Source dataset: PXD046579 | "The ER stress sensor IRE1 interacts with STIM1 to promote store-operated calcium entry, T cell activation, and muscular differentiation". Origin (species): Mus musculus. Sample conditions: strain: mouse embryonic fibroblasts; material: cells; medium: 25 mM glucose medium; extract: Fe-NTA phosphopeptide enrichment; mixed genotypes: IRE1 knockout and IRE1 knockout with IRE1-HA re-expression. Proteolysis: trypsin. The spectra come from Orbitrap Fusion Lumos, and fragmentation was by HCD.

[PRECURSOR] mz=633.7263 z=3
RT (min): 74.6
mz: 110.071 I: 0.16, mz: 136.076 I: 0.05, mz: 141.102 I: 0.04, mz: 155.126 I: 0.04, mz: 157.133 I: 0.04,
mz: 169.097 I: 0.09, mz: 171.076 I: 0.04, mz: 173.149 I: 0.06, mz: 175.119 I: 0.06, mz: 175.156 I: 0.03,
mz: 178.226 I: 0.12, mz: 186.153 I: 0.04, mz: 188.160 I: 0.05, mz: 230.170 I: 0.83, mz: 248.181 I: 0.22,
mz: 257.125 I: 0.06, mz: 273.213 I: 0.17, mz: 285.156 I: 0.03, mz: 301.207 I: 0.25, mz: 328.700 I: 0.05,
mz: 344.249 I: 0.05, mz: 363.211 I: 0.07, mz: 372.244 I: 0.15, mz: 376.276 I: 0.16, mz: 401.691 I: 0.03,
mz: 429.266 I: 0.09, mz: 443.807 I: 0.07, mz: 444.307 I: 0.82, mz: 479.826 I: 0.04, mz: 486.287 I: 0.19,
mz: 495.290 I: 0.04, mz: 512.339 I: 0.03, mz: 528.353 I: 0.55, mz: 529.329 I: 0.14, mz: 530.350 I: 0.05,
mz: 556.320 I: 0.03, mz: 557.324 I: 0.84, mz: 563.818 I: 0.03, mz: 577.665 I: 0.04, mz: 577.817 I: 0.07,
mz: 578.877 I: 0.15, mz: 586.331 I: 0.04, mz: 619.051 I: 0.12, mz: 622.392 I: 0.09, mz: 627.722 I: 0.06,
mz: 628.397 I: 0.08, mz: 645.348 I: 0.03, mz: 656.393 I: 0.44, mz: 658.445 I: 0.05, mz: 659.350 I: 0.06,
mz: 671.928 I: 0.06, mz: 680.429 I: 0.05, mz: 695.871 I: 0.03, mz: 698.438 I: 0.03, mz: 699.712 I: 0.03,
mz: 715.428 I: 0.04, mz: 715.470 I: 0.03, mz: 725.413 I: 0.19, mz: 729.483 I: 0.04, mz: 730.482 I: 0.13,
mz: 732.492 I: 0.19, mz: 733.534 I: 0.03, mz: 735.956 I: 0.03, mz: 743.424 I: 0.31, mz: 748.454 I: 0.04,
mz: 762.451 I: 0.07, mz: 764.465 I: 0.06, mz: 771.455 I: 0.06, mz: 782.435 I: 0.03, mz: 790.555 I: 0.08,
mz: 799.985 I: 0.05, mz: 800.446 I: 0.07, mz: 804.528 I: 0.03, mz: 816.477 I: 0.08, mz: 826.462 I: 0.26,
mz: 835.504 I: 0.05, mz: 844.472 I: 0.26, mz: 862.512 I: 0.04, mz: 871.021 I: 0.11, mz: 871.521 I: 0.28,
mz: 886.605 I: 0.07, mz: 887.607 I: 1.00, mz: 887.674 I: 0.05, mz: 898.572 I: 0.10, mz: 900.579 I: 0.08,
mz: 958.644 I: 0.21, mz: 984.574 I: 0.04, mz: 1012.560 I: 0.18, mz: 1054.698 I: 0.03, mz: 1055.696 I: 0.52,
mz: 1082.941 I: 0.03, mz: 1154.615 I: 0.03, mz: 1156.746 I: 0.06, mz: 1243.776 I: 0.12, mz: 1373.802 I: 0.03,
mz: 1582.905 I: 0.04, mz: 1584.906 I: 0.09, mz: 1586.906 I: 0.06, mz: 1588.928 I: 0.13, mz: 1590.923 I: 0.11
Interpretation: [+229.1629]-AAGGAVSTPAPGK[+229.1629]K[+229.1629], 99%
Modified residues: a TMT 6/10/11-plex tag on the N-terminus, a TMT 6/10/11-plex tag on K13 and a TMT 6/10/11-plex tag on K14
Calculated monoisotopic mass: 1898.1558 Da
Precursor neutral mass: 1898.157 Da
Order not shown by the fragments: none
Peak labels: 141.102 int. PA-CO, 169.097 int. PA, 230.170 intact tag, 257.125 int. AGGA, 273.213 a1, 285.156 int. GGAV, 301.207 b1, 344.249 a2, 372.244 b2, 376.276 y1, 429.266 b3, 444.307 y4^2, 479.826 y5^2, 486.287 b4, 512.339 int. PGK[+229.1629], 528.353 y6^2, 529.329 a5, 557.324 b5, 578.877 y7^2, 622.392 y8^2, 627.722 parent-H2O^3, 628.397 a6, 656.393 b6, 671.928 y9^2, 680.429 int. PAPGK[+229.1629], 698.438 y10-H2O^2, 715.428 a7, 725.413 b7-H2O, 733.534 y2, 735.956 y11^2, 743.424 b7, 762.451 b13^2, 764.465 y12^2, 790.555 y3, 799.985 y13^2, 816.477 a8, 826.462 b8-H2O, 844.472 b8, 887.607 y4, 958.644 y5, 984.574 a10, 1012.560 b10, 1055.696 y6, 1156.746 y7, 1243.776 y8